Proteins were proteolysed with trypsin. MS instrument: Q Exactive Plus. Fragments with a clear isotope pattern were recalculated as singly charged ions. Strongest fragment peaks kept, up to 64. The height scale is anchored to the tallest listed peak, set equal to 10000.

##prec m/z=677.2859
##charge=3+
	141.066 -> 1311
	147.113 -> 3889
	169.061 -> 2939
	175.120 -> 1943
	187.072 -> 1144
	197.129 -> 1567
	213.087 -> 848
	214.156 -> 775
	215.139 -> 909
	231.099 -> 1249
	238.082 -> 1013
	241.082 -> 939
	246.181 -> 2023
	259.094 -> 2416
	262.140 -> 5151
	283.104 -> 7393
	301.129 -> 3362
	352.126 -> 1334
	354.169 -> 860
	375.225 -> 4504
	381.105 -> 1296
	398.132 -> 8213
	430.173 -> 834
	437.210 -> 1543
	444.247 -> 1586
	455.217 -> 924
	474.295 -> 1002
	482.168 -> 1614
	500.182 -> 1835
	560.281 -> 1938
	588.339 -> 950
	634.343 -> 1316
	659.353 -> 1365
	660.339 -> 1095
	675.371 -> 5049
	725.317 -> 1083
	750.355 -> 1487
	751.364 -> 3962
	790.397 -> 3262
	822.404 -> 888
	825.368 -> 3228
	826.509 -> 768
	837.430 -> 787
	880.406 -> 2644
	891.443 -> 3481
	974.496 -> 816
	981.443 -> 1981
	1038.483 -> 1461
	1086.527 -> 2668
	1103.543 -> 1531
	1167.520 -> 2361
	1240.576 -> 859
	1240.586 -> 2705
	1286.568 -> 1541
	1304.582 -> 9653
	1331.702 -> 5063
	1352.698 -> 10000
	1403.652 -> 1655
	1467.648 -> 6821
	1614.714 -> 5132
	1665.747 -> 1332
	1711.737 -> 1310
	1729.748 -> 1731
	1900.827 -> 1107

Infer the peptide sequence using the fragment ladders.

The neutral mass is 2028.836 Da for the 3+ precursor at m/z 677.2859.

From the C-terminus, the y series, with water plus one proton (19.018) as its origin:
y1 147.113: +128.095 = K
y2 262.140: +115.027 = D
y3 375.225: +113.085 = L/I
y4 474.295: +99.070 = V
y5 588.339: +114.044 = N
y6 675.371: +87.032 = S
y7 790.397: +115.026 = D
y8 891.443: +101.046 = T
y9 1038.483: +147.040 = M(+15.99)
y10 1167.520: +129.037 = E
y11 1304.582: +137.062 = H
y12 1467.648: +163.066 = Y
y13 1614.714: +147.066 = F
y14 1729.748: +115.034 = D
y16 1900.827: +171.079 = a mass that would fit G + N
Between the last y ion and the whole peptide (MH+): 129.02 = E

Combined: E[gap 171.079]DFYHEM[Oxidation]TDSNVLDK. These steps give only the mass of each gap. Leu and Ile weigh the same, so both are written L.

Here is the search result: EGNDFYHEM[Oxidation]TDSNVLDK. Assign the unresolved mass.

171.079 = GN (calculated 171.064)
The peptide's calculated mass is 2028.837 Da.

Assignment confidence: very high
Labelled peaks:
  147.113 y1
  169.061 b2-H2O
  187.072 b2
  262.140 y2
  283.104 b3-H2O
  301.129 internal YH
  375.225 y3
  398.132 b4-H2O
  430.173 internal YHE
  474.295 y4
  588.339 y5
  675.371 y6
  725.317 y12-H2O(2+)
  790.397 y7
  891.443 y8
  1038.483 y9
  1167.520 y10
  1240.586 y11-CH4SO
  1286.568 y11-H2O
  1304.582 y11
  1403.652 y12-CH4SO
  1467.648 y12
  1614.714 y13
  1665.747 y14-CH4SO
  1711.737 y14-H2O
  1729.748 y14
  1900.827 y16